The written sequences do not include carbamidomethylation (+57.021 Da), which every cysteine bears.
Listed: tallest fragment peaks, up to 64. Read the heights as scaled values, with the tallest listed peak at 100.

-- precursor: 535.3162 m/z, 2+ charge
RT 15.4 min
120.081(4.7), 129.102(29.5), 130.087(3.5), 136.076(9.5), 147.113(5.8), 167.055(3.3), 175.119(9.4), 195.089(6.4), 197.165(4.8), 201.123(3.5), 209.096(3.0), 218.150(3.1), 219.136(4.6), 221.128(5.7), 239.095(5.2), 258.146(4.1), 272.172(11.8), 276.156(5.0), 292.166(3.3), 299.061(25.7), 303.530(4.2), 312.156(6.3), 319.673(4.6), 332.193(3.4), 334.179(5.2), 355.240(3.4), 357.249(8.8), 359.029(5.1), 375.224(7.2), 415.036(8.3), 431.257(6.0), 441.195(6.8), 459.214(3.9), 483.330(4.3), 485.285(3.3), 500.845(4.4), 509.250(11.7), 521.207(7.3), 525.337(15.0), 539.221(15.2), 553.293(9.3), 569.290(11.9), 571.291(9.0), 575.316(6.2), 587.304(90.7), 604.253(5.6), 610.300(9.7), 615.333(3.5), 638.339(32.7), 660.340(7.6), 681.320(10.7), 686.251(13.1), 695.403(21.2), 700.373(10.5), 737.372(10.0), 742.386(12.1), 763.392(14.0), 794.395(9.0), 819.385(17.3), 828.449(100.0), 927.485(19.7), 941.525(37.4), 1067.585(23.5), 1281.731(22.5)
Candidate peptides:
#1 KIGALPDVEK (0.99)
Modified residues: none
Precursor mass error: -0.1 ppm
Matched intensity: 42%
Bond coverage: 6 of 9
Protein: Large ribosomal subunit protein uL4 C-terminal domain-containing protein (CHLRE_09g397697v5, A8J0I0)
Observed mass: 1068.618 Da
Explained peaks:
147.113,y1
276.156,y2
375.224,y3
587.304,y5
828.449,y8
941.525,y9
483.330,b5
695.403,b7
129.102,y1-H2O
130.087,y1-NH3
258.146,y2-H2O
569.290,y5-H2O
312.156,PDV internal
441.195,PDVE internal

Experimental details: Origin (species): Chlamydomonas reinhardtii. Sample conditions: material: cells, membrane-enriched pellet; treatment: UV-B; time: 16 h; medium: High Salt Medium. Digested with trypsin. Acquisition instrument: Q Exactive HF.